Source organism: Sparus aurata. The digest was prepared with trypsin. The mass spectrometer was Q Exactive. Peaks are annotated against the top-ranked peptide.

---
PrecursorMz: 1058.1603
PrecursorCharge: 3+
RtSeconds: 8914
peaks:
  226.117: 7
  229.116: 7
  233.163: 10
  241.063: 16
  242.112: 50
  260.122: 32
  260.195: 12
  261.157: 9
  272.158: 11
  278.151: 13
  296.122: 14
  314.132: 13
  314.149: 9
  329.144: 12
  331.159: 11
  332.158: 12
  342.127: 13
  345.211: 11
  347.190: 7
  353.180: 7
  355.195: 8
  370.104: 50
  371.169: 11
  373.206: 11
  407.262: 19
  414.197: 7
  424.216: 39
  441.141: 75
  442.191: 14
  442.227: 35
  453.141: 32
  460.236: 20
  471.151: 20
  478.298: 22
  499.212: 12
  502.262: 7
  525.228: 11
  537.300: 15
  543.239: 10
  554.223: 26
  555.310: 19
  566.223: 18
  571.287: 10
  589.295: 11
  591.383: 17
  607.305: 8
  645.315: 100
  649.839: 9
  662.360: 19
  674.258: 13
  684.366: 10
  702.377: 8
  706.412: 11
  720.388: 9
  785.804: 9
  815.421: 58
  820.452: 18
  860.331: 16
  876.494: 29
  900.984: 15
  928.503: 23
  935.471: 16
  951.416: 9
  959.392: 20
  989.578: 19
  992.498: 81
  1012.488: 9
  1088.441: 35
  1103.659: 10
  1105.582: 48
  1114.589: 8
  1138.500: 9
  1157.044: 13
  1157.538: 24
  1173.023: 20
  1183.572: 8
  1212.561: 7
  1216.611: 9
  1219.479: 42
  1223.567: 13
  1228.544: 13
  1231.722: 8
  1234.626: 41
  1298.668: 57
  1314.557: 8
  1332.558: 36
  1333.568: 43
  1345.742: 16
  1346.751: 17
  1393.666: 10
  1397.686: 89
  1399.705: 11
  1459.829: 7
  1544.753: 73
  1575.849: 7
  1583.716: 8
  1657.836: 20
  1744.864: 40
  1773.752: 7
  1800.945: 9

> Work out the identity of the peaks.
y6 645.315, y8 815.421, y12 1298.668, b10 iso1 1333.568, b9 1219.479, b10 1332.558, b8 1088.441, y9 928.503, b7 959.392, b6 860.331, PDT-H2O internal 296.122, PDTQ internal 442.191, b5 674.258, PDT internal 314.132, PSNAE internal 499.212, y13 1399.705, PSW internal 371.169, TQT internal 331.159, PDTQT internal 543.239, y12^2+ 649.839, b10-H2O 1314.557, GLPS internal 355.195, y10 1114.589, y3 347.190, b14 1773.752, QTPS internal 414.197

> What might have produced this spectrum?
{"EEFMHWVEMLPDTQTPSWLGLPSNAEK": "99%"}
Probable second peptide in the scan: STAISLFYELGDNDLAFIK, 2+, precursor 1059.04. Ions: b3 260.122, y2 260.195, b4 373.206, y3 407.262, b5 460.236, y4 478.298, y5 591.383, y6 706.412, b7 720.388, y7 820.452, y8 935.471, y9 992.498, b9 1012.488, y10 1105.582, y11 1234.626, y12 1397.686, y13 1544.753, y14 1657.836, y15 1744.864